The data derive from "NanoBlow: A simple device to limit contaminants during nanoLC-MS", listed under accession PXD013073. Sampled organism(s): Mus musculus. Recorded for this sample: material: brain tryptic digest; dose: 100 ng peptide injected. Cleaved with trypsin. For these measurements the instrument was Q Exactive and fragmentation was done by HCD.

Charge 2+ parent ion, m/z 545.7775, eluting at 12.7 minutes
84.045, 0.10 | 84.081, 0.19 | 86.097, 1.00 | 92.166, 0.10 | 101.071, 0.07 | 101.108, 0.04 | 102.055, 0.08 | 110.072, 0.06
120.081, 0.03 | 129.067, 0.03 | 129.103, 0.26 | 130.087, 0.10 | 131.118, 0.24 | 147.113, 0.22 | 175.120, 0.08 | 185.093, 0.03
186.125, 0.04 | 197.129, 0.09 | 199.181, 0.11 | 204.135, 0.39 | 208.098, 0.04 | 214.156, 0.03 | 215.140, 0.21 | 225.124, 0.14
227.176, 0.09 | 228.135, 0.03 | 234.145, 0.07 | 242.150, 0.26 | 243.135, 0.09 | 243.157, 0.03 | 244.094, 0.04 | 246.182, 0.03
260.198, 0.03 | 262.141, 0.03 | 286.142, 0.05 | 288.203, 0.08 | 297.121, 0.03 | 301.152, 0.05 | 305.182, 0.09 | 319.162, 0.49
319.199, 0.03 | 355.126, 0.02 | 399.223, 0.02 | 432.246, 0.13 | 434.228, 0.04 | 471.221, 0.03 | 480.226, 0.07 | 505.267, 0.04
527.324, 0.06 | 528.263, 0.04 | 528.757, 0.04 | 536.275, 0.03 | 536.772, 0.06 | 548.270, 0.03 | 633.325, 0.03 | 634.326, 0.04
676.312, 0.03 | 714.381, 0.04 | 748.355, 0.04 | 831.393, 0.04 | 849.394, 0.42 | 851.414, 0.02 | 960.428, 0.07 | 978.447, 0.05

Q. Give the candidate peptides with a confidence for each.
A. LQTDQAEASK
Estimated confidence: 0.99

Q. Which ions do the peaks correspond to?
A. 147.11 (y1+), 234.15 (y2+), 305.18 (y3+), 434.23 (y4+), 505.27 (y5+), 633.33 (y6+), 748.36 (y7+), 849.39 (y8+), 242.15 (b2+), 129.10 (y1-H2O+), 130.09 (y1-NH3+), 831.39 (y8-H2O+), 960.43 (y9-NH3+), 480.23 (y9-H2O++), 225.12 (b2-NH3+), 214.16 (a2+), 536.77 (p-H2O++), 244.09 (DQ internal), 84.05 (immonium E-H2O), 84.08 (immonium K-NH3), 86.10 (immonium L/I), 101.07 (immonium Q), 101.11 (immonium K), 102.06 (immonium E)

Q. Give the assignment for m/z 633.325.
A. The peak at m/z 633.325 belongs to y6+, i.e. the last 6 residues (QAEASK), charge 1+.